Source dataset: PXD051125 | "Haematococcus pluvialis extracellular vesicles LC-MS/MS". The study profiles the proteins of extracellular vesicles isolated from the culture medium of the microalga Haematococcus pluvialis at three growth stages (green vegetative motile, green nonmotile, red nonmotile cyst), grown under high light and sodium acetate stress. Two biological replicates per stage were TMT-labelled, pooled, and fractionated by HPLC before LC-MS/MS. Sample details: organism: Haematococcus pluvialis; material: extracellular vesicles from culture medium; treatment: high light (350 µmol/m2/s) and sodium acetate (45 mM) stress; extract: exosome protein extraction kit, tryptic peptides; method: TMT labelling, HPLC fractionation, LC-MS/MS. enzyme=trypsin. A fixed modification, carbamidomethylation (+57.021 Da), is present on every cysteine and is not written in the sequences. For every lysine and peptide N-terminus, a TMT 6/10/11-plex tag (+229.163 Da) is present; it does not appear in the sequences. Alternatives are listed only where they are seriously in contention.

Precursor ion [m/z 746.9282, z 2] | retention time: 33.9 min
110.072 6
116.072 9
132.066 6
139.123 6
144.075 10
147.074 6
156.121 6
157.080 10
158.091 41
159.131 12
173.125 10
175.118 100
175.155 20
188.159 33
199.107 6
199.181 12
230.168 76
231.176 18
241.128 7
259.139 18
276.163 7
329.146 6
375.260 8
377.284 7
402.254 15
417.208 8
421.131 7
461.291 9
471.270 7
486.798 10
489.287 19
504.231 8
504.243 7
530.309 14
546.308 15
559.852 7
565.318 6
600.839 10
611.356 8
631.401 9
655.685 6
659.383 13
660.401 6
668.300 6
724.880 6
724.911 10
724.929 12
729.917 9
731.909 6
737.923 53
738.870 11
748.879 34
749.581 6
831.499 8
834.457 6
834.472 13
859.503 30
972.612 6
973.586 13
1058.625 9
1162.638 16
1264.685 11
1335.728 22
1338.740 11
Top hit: TASGISLISSATR
Estimated confidence: high, 99%
PTMs: only the fixed ones; Monoisotopic mass: 1491.8460 Da; Explained intensity: 48%; Backbone bonds with an ion: 8 of 12; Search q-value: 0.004
Peak annotations: 158.09 y1-NH3; 175.12 y1; 230.17 tag ion; 259.14 y2-NH3; 276.16 y2; 402.25 b2; 417.21 y4-NH3; 461.29 a3; 471.27 b3-H2O; 489.29 b3; 504.24 y5-NH3; 546.31 b4; 659.38 b5; 737.92 parent-H2O++; 834.47 y8; 859.50 b7; 1162.64 y12